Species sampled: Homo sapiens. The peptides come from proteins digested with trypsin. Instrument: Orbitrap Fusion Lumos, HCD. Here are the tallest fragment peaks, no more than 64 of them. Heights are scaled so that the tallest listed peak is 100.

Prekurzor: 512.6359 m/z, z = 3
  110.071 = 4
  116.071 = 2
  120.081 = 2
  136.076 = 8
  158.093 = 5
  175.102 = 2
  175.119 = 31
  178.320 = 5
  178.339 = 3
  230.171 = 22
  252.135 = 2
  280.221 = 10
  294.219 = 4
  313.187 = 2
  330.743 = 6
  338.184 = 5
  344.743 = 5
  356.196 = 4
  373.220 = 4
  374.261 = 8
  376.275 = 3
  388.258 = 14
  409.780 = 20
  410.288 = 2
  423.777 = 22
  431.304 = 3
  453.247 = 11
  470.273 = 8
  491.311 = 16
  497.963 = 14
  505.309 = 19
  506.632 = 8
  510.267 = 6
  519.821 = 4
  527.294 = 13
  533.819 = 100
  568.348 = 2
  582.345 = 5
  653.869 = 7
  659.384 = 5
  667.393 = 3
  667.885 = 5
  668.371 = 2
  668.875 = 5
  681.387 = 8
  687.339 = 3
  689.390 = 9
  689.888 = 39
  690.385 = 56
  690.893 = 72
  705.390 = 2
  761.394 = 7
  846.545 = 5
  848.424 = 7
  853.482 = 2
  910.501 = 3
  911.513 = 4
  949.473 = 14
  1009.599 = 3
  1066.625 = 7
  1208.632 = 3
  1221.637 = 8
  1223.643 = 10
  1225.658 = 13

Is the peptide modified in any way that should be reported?
Yes, the peptide has a TMT 6/10/11-plex tag on the N-terminus and a TMT 6/10/11-plex tag on K1.

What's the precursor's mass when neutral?
The calculation (m/z − 1.00728) × 3 returns 1534.886 Da.

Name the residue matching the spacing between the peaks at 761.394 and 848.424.
The gap is 87.030, which matches serine (S), residue mass 87.032.

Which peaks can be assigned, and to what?
175.119 (y1 +R), 373.220 (y3 +PT), 470.273 (y4 +P), 527.294 (y5 +G), 761.394 (y7 +AY), 848.424 (y8 +S), 949.473 (y9 +T), 294.219 (b1 2+ +(+229.16)-K(+229.16)), 344.743 (b2 2+ +T), 388.258 (b3 2+ +S), 846.545 (b4 +A), 423.777 (b4 2+), 505.309 (b5 2+ +Y), 1066.625 (b6 +G), 533.819 (b6 2+), 582.345 (b7 2+ +P), 158.093 (y1-NH3), 356.196 (y3-NH3), 453.247 (y4-NH3), 510.267 (y5-NH3), 506.632 (parent-H2O 3+), 252.135 (internal GPP), 136.076 (Y immonium), 230.171 (cleaved tag)

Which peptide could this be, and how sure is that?
(+229.16)-K(+229.16)TSAYGPPTR
Match probability: 99%

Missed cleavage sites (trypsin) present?
Number missed: 1, directly after K1.

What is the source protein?
WW domain-binding protein 11 (WBP11, Q9Y2W2), residues 169 to 178.

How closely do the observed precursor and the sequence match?
-0.9 ppm, based on a calculated m/z of 512.6364.